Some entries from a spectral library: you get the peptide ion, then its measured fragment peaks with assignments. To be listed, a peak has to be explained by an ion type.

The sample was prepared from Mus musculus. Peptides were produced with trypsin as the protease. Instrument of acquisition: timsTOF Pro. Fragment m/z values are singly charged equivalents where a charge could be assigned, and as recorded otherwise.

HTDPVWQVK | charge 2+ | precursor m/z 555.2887
'239.113','126'(b2) '246.180','165'(y2) '336.132','147'(b3-H2O) '354.138','272'(b3) '356.227','265'(y3-H2O) '511.264','227'(int. PVWQ) '532.254','285'(b5-H2O) '550.262','999'(b5)
'560.316','204'(y4) '708.348','142'(a6) '736.347','201'(b6) '756.434','641'(y6) '846.384','142'(b7-H2O) '864.404','339'(b7) '871.478','171'(y7) '963.469','84'(b8)
'972.513','193'(y8) '1109.572','661'(precursor)
Conf.: secure